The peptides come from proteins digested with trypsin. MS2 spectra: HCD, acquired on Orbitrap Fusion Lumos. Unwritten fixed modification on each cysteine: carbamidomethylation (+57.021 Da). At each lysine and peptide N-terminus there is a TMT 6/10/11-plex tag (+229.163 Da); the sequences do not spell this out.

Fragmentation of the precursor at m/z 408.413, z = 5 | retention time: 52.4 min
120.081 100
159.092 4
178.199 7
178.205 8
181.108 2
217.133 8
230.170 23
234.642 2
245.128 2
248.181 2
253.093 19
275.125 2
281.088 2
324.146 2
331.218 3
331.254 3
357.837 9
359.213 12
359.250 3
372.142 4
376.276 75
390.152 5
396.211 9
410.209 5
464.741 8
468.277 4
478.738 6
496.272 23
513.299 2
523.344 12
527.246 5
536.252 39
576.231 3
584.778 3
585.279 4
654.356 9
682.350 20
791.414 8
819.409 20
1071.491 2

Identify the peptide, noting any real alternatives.
EHWHHDPFEAFK, 0.99

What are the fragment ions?
m/z 120.081: imm F
m/z 159.092: imm W
m/z 217.133: internal PF-CO
m/z 230.170: tag ion
m/z 245.128: internal PF
m/z 253.093: internal HD
m/z 275.125: internal HH
m/z 324.146: internal HW
m/z 331.218: a1
m/z 357.837: b6^3
m/z 359.213: b1
m/z 359.250: y1-NH3
m/z 376.276: y1
m/z 390.152: internal HHD
m/z 410.209: b4^2
m/z 468.277: a2
m/z 478.738: b5^2
m/z 496.272: b2
m/z 523.344: y2
m/z 527.246: b6-H2O^2
m/z 536.252: b6^2
m/z 576.231: internal WHHD
m/z 584.778: b7^2
m/z 585.279: b7^2+i
m/z 654.356: a3
m/z 682.350: b3
m/z 791.414: a4
m/z 819.409: b4
m/z 1071.491: b6